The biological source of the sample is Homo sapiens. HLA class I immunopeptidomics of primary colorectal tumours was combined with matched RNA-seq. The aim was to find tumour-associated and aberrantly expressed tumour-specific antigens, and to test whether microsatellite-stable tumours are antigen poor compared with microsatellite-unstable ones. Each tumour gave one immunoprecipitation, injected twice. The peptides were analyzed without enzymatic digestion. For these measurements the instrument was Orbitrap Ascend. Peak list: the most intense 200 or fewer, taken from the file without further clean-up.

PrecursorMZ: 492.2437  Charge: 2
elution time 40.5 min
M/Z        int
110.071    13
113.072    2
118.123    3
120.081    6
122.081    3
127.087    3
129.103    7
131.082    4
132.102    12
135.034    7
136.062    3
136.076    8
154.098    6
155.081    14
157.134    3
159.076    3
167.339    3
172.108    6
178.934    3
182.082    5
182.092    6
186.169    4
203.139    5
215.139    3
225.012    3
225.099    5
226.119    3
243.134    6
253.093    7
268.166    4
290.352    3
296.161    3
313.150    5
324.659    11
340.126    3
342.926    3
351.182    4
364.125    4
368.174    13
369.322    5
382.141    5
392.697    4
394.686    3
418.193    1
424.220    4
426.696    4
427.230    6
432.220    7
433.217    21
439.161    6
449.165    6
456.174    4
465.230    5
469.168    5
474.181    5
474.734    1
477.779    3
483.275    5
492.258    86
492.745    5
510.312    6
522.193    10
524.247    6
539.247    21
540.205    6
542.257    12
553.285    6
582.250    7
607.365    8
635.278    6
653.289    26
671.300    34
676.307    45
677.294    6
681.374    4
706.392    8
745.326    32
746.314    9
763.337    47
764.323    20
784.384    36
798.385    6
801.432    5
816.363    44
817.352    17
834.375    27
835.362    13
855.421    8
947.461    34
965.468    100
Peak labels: {"132.102": "y1 +L", "203.139": "y2 +A", "427.230": "y4 +HS", "542.257": "y5 +D", "671.300": "y6 +E", "784.384": "y7 +L", "392.697": "y7++", "855.421": "y8 +A", "426.696": "b8++", "524.247": "y5-H2O", "653.289": "y6-H2O", "182.092": "b2-H2O", "296.161": "b3-NH3", "424.220": "b4-H2O", "539.247": "b5-H2O", "676.307": "b6-H2O", "677.294": "b6-NH3", "763.337": "b7-H2O", "764.323": "b7-NH3", "834.375": "b8-H2O", "835.362": "b8-NH3", "172.108": "a2", "340.126": "internal-DHS", "469.168": "internal-EDHS", "110.071": "H immonium"}
Best candidate: QALEDHSAL (0.99)
Share of listed intensity explained: 37%
Backbone bonds with an ion: 7 of 8
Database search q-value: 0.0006
Protein's organism: Homo sapiens
Observed mass: 982.473 Da
Residues whose order the peaks leave open: H6-S7